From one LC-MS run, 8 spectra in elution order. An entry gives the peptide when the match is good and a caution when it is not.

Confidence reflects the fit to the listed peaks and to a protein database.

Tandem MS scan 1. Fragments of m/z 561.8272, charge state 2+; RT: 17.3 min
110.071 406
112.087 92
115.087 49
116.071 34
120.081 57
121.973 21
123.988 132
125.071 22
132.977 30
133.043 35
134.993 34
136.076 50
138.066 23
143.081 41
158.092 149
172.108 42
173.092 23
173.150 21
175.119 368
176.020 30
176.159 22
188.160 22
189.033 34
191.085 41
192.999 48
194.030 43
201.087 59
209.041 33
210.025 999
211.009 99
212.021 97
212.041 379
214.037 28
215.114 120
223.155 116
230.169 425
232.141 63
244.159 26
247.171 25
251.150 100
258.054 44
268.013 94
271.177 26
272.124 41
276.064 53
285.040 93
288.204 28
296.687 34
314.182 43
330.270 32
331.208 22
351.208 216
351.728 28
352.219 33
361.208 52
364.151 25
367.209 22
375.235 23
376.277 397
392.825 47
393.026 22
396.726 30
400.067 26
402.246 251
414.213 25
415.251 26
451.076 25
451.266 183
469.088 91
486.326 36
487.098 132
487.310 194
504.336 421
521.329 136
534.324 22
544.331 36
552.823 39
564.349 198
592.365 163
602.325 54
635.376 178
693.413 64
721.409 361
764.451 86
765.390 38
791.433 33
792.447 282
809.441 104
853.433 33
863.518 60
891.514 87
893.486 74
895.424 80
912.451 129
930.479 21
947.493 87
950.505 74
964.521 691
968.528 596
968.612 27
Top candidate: K(tmt)YAEAVGR (more likely than not); or (tmt)-KYAEAVGR (less likely)
Too few site-determining ions to place the modification firmly.
From protein: Phosphoglycerate kinase 1 (Pgk1, P09411) | Precursor neutral mass: 1121.640 Da
Ion assignments under the best match:
y1	175.119
y2	232.141
y3	331.208
y4	402.246
y6	602.325
y7	765.390
b2	521.329
b3	592.365
b4	721.409
b4²⁺	361.208
b5	792.447
b5²⁺	396.726
b6	891.514
y1-NH3	158.092
y2-NH3	215.114
y3-NH3	314.182
a1	330.270
a4	693.413
a5	764.451
a6	863.518
parent-H2O²⁺	552.823
int AEA	272.124
int YAE	364.151
Imm-R-NH3	112.087
Imm-Y	136.076
tag ion	230.169

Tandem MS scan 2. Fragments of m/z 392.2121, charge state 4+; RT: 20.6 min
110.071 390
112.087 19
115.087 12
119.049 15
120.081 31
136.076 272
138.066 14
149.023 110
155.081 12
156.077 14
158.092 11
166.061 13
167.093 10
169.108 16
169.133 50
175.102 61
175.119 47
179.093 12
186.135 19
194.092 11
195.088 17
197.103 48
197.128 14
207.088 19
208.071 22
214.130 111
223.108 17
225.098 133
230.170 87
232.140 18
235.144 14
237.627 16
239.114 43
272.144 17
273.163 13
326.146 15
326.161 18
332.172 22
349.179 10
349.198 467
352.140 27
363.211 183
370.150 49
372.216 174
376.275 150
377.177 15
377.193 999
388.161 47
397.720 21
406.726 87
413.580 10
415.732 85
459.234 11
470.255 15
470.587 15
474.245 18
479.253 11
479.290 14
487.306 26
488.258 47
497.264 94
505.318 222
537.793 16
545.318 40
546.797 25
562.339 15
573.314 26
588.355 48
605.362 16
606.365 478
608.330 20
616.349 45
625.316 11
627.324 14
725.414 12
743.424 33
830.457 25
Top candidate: RGYPVYSHTEK(tmt) (almost certain)
Modified residues: a TMT 6/10/11-plex tag on K11 | Chemical formula: C68[13C]4H109N18[15N]O20 | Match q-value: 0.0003 | From protein: Glycine N-acyltransferase (Glyat, Q91XE0) | Precursor neutral mass: 1564.819 Da
Ion assignments:
y1	376.275
y2	505.318
y3	606.365
y4	743.424
y4²⁺	372.216
y5	830.457
y5²⁺	415.732
y6²⁺	497.264
y7²⁺	546.797
b2	214.130
b3	377.193
b4	474.245
b4²⁺	237.627
b5	573.314
y2-H2O	487.306
y3-H2O	588.355
y4-H2O	725.414
y4-H2O²⁺	363.211
y5-H2O²⁺	406.726
y6-H2O²⁺	488.258
y7-H2O²⁺	537.793
b2-NH3	197.103
a2	186.135
a3	349.198
a5	545.318
int PV-CO	169.133
int PV	197.128
int SH-H2O	207.088
int SH	225.098
int HT	239.114
int SHT	326.146
int YSH-H2O	370.150
int YSH	388.161
Imm-H	110.071
Imm-R-NH3	112.087
Imm-Y	136.076
tag ion	230.170

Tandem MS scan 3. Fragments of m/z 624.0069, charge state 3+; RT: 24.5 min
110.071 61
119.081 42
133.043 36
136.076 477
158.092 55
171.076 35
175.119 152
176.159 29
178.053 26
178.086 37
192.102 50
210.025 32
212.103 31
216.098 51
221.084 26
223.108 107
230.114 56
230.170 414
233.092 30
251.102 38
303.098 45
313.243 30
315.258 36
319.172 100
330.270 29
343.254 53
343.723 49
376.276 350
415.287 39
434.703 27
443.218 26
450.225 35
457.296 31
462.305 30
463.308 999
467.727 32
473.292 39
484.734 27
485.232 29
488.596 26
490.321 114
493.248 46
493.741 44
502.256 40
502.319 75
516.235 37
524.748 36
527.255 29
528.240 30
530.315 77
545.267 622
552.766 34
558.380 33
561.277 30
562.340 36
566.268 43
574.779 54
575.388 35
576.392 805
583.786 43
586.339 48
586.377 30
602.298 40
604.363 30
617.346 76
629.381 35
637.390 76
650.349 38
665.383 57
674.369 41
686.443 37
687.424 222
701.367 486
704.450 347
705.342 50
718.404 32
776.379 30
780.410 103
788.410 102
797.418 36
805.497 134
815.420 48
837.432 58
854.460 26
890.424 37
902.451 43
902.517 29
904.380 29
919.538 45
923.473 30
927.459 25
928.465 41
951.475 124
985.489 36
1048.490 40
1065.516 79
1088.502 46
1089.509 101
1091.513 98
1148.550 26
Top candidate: YSGK(tmt)DGNNTQLSK(tmt) (almost certain)
Modified residues: a TMT 6/10/11-plex tag on K4 and a TMT 6/10/11-plex tag on K13 | Chemical formula: C74[13C]8H134N20[15N]2O27 | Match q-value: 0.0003 | From protein: Protein S100-A11 (S100a11, P50543) | Precursor neutral mass: 1868.999 Da
Ion assignments:
y1	376.276
y2	463.308
y3	576.392
y4	704.450
y5	805.497
y6	919.538
b2	251.102
b4	665.383
b5	780.410
b6	837.432
b7	951.475
b8	1065.516
b9²⁺	583.786
y3-H2O	558.380
y4-H2O	686.443
y4-NH3	687.424
y4-H2O²⁺	343.723
y6-NH3	902.517
b2-H2O	233.092
b7-NH3²⁺	467.727
b8-NH3	1048.490
b8-NH3²⁺	524.748
b9-H2O	1148.550
b9-H2O²⁺	574.779
a2	223.108
a4	637.390
a7	923.473
int TQ-H2O	212.103
int NT	216.098
int TQ	230.114
int GK(tmt)	415.287
int K(tmt)D	473.292
int SGK(tmt)	502.319
int GK(tmt)D	530.315
int SGK(tmt)D	617.346
Imm-Y	136.076
tag ion	230.170

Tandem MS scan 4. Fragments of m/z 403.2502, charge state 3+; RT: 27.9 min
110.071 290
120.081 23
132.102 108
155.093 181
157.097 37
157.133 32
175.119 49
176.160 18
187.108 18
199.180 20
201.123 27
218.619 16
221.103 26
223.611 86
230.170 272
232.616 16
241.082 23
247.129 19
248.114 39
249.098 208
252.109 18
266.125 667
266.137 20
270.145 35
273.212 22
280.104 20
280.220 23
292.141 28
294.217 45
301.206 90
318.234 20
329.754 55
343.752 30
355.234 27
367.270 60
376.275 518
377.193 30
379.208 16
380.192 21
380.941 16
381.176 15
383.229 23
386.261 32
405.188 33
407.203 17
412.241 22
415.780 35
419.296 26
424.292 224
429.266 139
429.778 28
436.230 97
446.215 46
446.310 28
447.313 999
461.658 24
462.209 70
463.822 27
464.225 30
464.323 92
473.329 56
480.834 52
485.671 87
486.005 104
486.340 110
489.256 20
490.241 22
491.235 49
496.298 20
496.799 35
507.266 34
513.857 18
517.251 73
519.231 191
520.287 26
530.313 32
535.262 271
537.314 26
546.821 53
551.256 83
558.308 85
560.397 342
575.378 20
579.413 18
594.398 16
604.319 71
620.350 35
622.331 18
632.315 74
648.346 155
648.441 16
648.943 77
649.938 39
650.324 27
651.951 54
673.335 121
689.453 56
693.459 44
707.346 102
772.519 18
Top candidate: HQPTAIIAK(tmt) (almost certain)
Modified residues: a TMT 6/10/11-plex tag on K9 | Chemical formula: C52[13C]4H95N14[15N]O14 | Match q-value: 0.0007 | From protein: Transketolase (Tkt, P40142) | Precursor neutral mass: 1206.729 Da
Ion assignments:
y1	376.275
y2	447.313
y3	560.397
b2	266.125
b4	464.225
b4²⁺	232.616
b5	535.262
b6	648.346
b2-H2O	248.114
b2-NH3	249.098
b4-H2O	446.215
b4-H2O²⁺	223.611
b5-H2O	517.251
a4	436.230
a5	507.266
a6	620.350
int PTA	270.145
int PTAI	383.229
Imm-H	110.071
tag ion	230.170

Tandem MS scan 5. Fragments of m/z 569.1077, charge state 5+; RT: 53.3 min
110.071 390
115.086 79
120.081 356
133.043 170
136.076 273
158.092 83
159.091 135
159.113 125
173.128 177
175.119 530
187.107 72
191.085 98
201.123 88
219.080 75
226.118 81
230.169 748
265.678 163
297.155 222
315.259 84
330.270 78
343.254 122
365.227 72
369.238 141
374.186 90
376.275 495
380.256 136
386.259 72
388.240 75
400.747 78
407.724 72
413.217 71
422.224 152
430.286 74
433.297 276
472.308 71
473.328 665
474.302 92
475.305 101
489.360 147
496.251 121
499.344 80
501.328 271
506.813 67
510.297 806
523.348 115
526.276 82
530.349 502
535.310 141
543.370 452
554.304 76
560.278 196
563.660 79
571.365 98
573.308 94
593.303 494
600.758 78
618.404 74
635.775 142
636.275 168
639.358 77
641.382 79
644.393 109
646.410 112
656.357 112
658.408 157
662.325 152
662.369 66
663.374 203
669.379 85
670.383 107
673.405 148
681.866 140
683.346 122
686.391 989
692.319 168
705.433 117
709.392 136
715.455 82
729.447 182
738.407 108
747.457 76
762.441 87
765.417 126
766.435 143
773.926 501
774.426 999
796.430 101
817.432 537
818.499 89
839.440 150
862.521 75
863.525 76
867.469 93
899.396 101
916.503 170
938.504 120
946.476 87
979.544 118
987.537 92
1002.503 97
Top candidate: MSIFGHSMGGHGALIC(cam)ALK(tmt)NPGK(tmt) (highly likely)
Modified residues: carbamidomethylation on C16, a TMT 6/10/11-plex tag on K19 and a TMT 6/10/11-plex tag on K23 | Chemical formula: C119[13C]8H207N33[15N]2O32S3 | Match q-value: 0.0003 | From protein: S-formylglutathione hydrolase (Esd, Q9R0P3) | Precursor neutral mass: 2840.502 Da
Ion assignments:
y1	376.275
y2	433.297
y3	530.349
y3²⁺	265.678
y4	644.393
y5²⁺	501.328
y8²⁺	673.405
b2	219.080
b13²⁺	635.775
b14²⁺	692.319
a2	191.085
Imm-H	110.071
Imm-F	120.081
Imm-C(cam)	133.043
tag ion	230.169
b13²⁺+i	636.275

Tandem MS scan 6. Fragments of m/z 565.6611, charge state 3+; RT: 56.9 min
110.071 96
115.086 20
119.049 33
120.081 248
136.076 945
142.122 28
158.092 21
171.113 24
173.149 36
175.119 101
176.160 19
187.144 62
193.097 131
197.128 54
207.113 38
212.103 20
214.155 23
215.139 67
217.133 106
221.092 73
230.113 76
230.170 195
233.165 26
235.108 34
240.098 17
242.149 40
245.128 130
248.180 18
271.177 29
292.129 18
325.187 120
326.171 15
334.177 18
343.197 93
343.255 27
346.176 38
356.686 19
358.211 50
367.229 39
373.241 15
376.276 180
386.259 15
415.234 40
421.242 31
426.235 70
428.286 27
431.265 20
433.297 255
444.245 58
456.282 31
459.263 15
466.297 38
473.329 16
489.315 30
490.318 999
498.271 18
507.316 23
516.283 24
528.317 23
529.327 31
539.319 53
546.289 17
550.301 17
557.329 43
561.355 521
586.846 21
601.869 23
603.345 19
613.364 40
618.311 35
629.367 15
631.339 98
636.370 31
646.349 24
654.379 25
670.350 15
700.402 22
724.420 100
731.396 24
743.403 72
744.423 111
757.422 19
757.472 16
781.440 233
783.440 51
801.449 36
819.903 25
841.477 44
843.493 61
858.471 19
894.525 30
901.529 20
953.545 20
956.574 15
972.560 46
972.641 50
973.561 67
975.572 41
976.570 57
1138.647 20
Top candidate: ITQLTPFIGYAGGK(tmt) (almost certain)
Modified residues: a TMT 6/10/11-plex tag on K14 | Chemical formula: C77[13C]4H128N17[15N]O21 | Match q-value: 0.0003 | From protein: Long-chain fatty acid transport protein 2 (Slc27a2, O35488) | Precursor neutral mass: 1693.961 Da
Ion assignments:
y1	376.276
y2	433.297
y3	490.318
y4	561.355
y5	724.420
y6	781.440
y7	894.525
y9	1138.647
b2	215.139
b3	343.197
b4	456.282
b5	557.329
b6	654.379
b7	801.449
b2-H2O	197.128
b3-H2O	325.187
b3-NH3	326.171
b5-H2O	539.319
b6-H2O	636.370
b7-H2O	783.440
b9-H2O	953.545
a2	187.144
a4	428.286
int IG	171.113
int GY-CO	193.097
int YA-CO	207.113
int TQ-H2O	212.103
int QL-CO	214.155
int PF-CO	217.133
int GY	221.092
int TQ	230.113
int YA	235.108
int QL	242.149
int PF	245.128
int GYA	292.129
int IGY	334.177
int TPF	346.176
int PFI	358.211
int PFIG	415.234
int TQLT	444.245
int LTPF	459.263
Imm-F	120.081
Imm-Y	136.076
tag ion	230.170

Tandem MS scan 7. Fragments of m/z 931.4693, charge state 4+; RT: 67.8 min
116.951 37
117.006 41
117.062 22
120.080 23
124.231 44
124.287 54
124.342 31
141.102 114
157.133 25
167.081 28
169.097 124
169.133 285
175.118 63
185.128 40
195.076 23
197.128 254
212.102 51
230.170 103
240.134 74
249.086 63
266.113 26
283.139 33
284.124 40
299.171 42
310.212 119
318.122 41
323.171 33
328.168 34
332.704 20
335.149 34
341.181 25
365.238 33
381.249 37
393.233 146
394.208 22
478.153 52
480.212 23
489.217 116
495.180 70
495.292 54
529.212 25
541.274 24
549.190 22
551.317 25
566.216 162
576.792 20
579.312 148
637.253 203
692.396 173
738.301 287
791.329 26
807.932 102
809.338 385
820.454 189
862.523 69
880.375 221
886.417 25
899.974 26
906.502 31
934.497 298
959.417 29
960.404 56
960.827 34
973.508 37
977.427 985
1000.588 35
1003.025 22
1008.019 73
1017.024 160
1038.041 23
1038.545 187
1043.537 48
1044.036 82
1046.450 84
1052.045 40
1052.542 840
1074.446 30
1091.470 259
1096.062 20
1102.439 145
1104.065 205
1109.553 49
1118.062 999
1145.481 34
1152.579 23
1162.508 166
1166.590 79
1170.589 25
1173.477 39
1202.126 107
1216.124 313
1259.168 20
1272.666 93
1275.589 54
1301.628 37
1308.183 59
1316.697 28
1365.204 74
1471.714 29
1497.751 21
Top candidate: (tmt)-YWLQNPGELQRPSFSAM(ox)PVLANPAATAAC(cam)C(cam)R selected as M+1 (highly likely); or (tmt)-YWLQNPGELQRPSFSAMP(ox)VLANPAATAAC(cam)C(cam)R selected as M+1 (less likely)
Too few site-determining ions to place the modification firmly.
Modified residues: a TMT 6/10/11-plex tag on the N-terminus, oxidation on M17, carbamidomethylation on C29 and carbamidomethylation on C30 | Chemical formula: C160[13C]4H254N45[15N]O47S3 | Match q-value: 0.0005 | From protein: N-acyl-aromatic-L-amino acid amidohydrolase (carboxylate-forming) (Acy3, Q91XE4) | Precursor neutral mass: 3721.848 Da (M+1 peak)
Ion assignments under the best match:
y1	175.118
y2	335.149
y3	495.180
y4	566.216
y5	637.253
y6	738.301
y7	809.338
y8	880.375
y9	977.427
y9²⁺	489.217
y10	1091.470
y11	1162.508
y12	1275.589
y14	1471.714
b1	393.233
b2	579.312
b3	692.396
b4	820.454
b5	934.497
b11²⁺	807.932
b13²⁺	899.974
b14²⁺	973.508
b15²⁺	1017.024
b16²⁺	1052.542
y2-NH3	318.122
y3-NH3	478.153
y4-NH3	549.190
y7-H2O	791.329
y9-H2O	959.417
y9-NH3	960.404
y9-H2O²⁺	480.212
y10-NH3	1074.446
y11-NH3	1145.481
b15-H2O²⁺	1008.019
b16-H2O²⁺	1043.537
b16-NH3²⁺	1044.036
a1	365.238
a2	551.317
a5	906.502
int PA-CO	141.102
int LA-CO	157.133
int PA	169.097
int PV-CO	169.133
int LA	185.128
int PV	197.128
int NP	212.102
int PAA	240.134
int PGE-H2O	266.113
int ANP	283.139
int PGE	284.124
int LAN	299.171
int PVL	310.212
int PAAT	341.181
int PVLA	381.249
int PVLAN	495.292
Imm-F	120.080
tag ion	230.170

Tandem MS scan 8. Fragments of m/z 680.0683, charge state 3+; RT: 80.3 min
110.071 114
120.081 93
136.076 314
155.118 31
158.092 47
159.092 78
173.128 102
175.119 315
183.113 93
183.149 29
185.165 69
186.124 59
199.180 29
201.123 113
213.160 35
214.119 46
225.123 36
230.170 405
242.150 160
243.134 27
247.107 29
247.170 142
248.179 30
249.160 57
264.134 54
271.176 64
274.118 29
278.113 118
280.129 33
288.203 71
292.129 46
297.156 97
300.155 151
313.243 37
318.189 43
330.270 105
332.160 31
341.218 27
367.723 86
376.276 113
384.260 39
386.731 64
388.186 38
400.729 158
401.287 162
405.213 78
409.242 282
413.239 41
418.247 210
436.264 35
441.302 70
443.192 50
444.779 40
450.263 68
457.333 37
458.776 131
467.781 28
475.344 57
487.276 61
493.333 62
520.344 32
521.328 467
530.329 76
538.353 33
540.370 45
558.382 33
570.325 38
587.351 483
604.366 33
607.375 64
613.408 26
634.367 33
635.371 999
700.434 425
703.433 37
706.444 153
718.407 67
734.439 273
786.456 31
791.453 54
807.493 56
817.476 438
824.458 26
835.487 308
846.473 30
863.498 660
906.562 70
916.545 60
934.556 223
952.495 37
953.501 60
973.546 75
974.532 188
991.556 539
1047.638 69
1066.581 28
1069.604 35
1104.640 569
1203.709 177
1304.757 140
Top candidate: K(tmt)YNVTVIQYIGELLR (almost certain)
Modified residues: a TMT 6/10/11-plex tag on K1 | Chemical formula: C92[13C]4H157N22[15N]O25 | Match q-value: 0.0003 | From protein: Long-chain fatty acid transport protein 2 (Slc27a2, O35488) | Precursor neutral mass: 2037.183 Da
Ion assignments:
y1	175.119
y2	288.203
y3	401.287
y4	530.329
y5	587.351
y6	700.434
y7	863.498
y8	991.556
y9	1104.640
y10	1203.709
y11	1304.757
b2	521.328
b3	635.371
b3²⁺	318.189
b4	734.439
b4²⁺	367.723
b5	835.487
b5²⁺	418.247
b6	934.556
b6²⁺	467.781
b7	1047.638
y1-NH3	158.092
y2-NH3	271.176
y3-NH3	384.260
y5-NH3	570.325
y7-NH3	846.473
y8-H2O	973.546
y8-NH3	974.532
y8-H2O²⁺	487.276
b5-H2O	817.476
b5-H2O²⁺	409.242
b6-H2O	916.545
b6-H2O²⁺	458.776
a1	330.270
a2	493.333
a3	607.375
a4	706.444
a5	807.493
a6	906.562
int VT-CO	173.128
int VT-H2O	183.113
int VI-CO	185.165
int NV-CO	186.124
int VT	201.123
int VI	213.160
int NV	214.119
int EL-H2O	225.123
int IQ	242.150
int EL	243.134
int QY-CO	264.134
int YN	278.113
int QY	292.129
int IGE	300.155
int VIQ	341.218
int IQY	405.213
int IGEL	413.239
Imm-Y	136.076
tag ion	230.170

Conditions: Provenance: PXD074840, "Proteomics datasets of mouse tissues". Derived from Mus musculus. Experimental condition: strain: C57BL/6N; sex: male and female mixed in TMT set. Protein digestion was performed with trypsin. MS/MS on Orbitrap Exploris 240, fragmentation by HCD.